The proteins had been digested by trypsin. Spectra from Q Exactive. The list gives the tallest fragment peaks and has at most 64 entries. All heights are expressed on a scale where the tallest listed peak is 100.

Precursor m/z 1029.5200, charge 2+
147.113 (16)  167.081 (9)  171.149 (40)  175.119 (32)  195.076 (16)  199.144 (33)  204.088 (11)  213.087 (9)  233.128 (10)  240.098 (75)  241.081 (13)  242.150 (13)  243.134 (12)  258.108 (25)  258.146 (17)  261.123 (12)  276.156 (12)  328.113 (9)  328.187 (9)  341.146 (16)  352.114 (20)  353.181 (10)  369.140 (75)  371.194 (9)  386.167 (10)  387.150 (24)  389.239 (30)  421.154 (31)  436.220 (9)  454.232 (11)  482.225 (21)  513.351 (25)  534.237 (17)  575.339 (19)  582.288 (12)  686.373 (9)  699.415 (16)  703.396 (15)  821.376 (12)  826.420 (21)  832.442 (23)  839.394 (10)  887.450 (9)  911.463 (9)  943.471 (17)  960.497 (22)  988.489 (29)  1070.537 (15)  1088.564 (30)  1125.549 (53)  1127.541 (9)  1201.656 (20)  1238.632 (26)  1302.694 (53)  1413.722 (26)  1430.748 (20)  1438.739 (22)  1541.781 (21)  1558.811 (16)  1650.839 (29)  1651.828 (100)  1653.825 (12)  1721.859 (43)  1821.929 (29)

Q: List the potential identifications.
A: EQELQQTLQQEQSVLEK (prob. 0.99)

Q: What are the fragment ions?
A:
y1	147.113
b2-H2O	240.098
b2-NH3	241.081
int. LQ	242.150
int. EL	243.134
b2	258.108
y2-H2O	258.146
y2	276.156
int. QEL-H2O	353.181
b3-H2O	369.140
int. QEL	371.194
int. QQE	386.167
b3	387.150
y3	389.239
b4-H2O	482.225
y5	575.339
y6-NH3	686.373
y6	703.396
y7	832.442
b7-H2O	839.394
y8-NH3	943.471
y8	960.497
y9-H2O	1070.537
y9	1088.564
y10	1201.656
y11	1302.694
y12-NH3	1413.722
y12	1430.748
y13-NH3	1541.781
y13	1558.811

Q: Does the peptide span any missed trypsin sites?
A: None.

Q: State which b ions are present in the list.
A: b2 and b3.

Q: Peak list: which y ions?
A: y1, y2, y3, y5, y6, y7, y8, y9, y10, y11, y12 and y13.

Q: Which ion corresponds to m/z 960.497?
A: m/z 960.497: y8, the last 8 residues (QEQSVLEK), charge 1+.